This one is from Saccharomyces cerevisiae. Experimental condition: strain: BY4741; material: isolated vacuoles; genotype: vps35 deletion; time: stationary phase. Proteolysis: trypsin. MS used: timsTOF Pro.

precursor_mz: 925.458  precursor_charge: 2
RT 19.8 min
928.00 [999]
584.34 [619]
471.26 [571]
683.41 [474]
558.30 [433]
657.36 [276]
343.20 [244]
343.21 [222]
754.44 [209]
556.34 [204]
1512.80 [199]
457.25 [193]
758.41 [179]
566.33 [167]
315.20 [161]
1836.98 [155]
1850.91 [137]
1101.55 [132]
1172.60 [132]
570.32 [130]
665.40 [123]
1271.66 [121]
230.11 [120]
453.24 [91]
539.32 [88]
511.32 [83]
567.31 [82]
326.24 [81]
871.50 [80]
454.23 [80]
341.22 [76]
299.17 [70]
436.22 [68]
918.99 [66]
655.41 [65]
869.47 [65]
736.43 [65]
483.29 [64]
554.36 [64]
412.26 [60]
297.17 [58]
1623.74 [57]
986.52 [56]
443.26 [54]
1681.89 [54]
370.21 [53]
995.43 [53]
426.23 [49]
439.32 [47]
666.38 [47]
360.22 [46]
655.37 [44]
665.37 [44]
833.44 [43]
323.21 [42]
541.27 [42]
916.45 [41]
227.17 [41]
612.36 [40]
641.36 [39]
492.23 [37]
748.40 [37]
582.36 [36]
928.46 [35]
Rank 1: ILVLDEATASVDMETDK
Reliability: 0.99
Mods: none
Theoretical neutral mass: 1848.9027 Da
Cleavages seen: 8 of 16
Source protein: Bile pigment transporter 1 (BPT1, P14772)
Protein positions: 1476-1492
Protein's organism: Saccharomyces cerevisiae
Residues the ladder does not order: A9-M13, E14-K17
Peak annotations:
b2+	227.17
b3+	326.24
b4+	439.32
y4+	492.23
b5+	554.36
b6-H2O+	665.40
b6+	683.41
b7-H2O+	736.43
b7+	754.44
prec-H2O++	916.45
y9+	995.43
y15+	1623.74